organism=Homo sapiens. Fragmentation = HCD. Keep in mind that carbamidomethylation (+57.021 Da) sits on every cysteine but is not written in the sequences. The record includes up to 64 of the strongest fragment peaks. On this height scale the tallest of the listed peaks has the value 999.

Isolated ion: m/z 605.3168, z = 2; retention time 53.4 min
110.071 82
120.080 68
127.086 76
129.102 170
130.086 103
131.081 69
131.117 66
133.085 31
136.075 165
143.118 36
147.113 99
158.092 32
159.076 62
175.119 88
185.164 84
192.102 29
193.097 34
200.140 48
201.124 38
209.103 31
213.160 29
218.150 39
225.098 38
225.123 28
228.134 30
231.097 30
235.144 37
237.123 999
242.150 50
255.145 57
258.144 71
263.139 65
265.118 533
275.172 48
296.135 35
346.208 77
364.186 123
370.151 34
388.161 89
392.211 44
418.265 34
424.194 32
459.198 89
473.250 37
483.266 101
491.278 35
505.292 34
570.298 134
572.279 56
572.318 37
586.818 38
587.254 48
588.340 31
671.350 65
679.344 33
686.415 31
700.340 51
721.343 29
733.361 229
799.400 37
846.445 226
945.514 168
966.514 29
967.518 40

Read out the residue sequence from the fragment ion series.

Precursor at m/z 605.3168 and 2+, hence neutral mass 1208.619 Da.

The y ladder begins at 19.018 (water plus a proton) and is read from the C-terminus:
y1 147.113: +128.095 = K
y2 275.172: +128.059 = Q
y3 346.208: +71.036 = A
y4 483.266: +137.058 = H
y5 570.298: +87.032 = S
y6 733.361: +163.063 = Y
y7 846.445: +113.084 = L/I
y8 945.514: +99.069 = V
End of the y ladder to MH+: 264.11 = tentatively T + Y, order unknown

b ions, from the N-terminus, starting at a proton (1.007):
b2 265.118: +264.111 = tentatively T + Y, order unknown
b3 364.186: +99.068 = V

Putting the steps together: <264.111>VLYSHAQK. This is not a full sequence. L = Leu or Ile.

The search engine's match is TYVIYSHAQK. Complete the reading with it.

264.111 Da is TY, whose residues add up to 264.111.
The whole peptide comes to 1208.619 Da, against 1208.619 measured.

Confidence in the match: 99%
Ion assignments:
| m/z | ion |
|---|---|
| 110.07 | immonium H |
| 129.10 | y1-H2O |
| 130.09 | y1-NH3 |
| 136.08 | immonium Y |
| 147.11 | y1 |
| 185.16 | VI-CO internal |
| 209.10 | HA internal |
| 213.16 | VI internal |
| 225.10 | SH internal |
| 235.14 | YV-CO internal |
| 237.12 | a2 |
| 258.14 | y2-NH3 |
| 263.14 | YV internal |
| 265.12 | b2 |
| 275.17 | y2 |
| 296.14 | SHA internal |
| 346.21 | y3 |
| 364.19 | b3 |
| 370.15 | YSH-H2O internal |
| 388.16 | YSH internal |
| 424.19 | SHAQ internal |
| 459.20 | YSHA internal |
| 483.27 | y4 |
| 570.30 | y5 |
| 733.36 | y6 |
| 846.45 | y7 |
| 945.51 | y8 |